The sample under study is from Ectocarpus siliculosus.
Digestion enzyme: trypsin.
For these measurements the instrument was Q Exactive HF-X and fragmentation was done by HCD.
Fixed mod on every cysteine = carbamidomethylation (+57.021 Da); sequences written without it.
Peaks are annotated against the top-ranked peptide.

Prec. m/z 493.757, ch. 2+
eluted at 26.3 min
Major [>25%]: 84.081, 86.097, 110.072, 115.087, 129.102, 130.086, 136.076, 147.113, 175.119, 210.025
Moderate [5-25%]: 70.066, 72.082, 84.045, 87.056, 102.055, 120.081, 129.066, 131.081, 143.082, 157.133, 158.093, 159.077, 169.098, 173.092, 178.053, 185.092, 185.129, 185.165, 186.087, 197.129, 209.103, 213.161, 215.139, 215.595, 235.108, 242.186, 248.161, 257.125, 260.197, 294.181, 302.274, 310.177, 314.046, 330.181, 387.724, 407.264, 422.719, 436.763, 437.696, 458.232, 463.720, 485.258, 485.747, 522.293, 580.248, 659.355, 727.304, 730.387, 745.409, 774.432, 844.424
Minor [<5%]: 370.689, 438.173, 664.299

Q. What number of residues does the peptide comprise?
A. The peptide has 9 residues.

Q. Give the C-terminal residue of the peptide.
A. K, that is, lysine.

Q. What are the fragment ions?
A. 147.113 y1, 260.197 y2, 407.264 y3, 522.293 y4, 659.355 y5, 330.181 y5++, 730.387 y6, 844.424 y7, 422.719 y7++, 458.232 y8++, 143.082 b2, 257.125 b3, 580.248 b6, 129.102 y1-H2O, 130.086 y1-NH3, 242.186 y2-H2O, 115.087 a2, 438.173 internal NAHD, 84.081 imm K-NH3, 86.097 imm L/I, 87.056 imm N, 110.072 imm H, 120.081 imm F

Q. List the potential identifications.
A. AANAHDFIK [almost certain, 99%]

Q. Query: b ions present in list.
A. b2, b3 and b6.

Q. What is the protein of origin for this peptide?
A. Uncharacterized protein (Esi_0007_0072, D8LS12), residues 513 to 521.

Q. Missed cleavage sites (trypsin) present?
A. The peptide contains none.